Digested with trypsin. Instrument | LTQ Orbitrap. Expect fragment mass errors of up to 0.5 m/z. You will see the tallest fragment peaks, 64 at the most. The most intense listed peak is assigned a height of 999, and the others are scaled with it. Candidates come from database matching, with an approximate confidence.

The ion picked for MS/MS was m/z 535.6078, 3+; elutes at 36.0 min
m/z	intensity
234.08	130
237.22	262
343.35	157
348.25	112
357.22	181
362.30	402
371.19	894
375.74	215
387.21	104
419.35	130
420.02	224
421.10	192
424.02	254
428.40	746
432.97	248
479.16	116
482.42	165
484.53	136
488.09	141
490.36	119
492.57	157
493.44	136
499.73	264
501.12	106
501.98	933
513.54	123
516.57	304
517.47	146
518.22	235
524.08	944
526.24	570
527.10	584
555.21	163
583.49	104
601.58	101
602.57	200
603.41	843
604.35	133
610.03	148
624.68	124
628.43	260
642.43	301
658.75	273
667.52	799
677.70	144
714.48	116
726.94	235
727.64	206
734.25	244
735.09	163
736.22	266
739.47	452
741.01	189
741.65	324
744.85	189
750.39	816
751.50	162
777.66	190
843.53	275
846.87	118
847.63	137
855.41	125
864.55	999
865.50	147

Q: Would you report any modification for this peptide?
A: Yes. What should be reported: a heavy SILAC label on K1 and a heavy SILAC label on K14.

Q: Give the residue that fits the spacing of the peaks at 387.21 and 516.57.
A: The observed gap, 129.36, agrees with the residue mass of glutamate (E), 129.04.

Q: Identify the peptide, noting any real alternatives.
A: K[Label:13C(6)]HPDASVNFSEFSK[Label:13C(6)]
Probability correct: 0.99

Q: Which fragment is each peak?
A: 371.19 = b7²⁺; 387.21 = y3; 428.40 = b8²⁺; 432.97 = y7²⁺; 482.42 = y8²⁺; 501.98 = b9²⁺; 516.57 = y4; 526.24 = y9²⁺; 603.41 = y5; 604.35 = y5 isotope; 610.03 = b11²⁺ or y11-H2O²⁺; 642.43 = b6; 667.52 = y12²⁺; 726.94 = b13²⁺ or y13-H2O²⁺; 736.22 = y13²⁺; 741.65 = b7; 750.39 = y6; 751.50 = y6 isotope; 855.41 = b8; 864.55 = y7; 865.50 = y7 isotope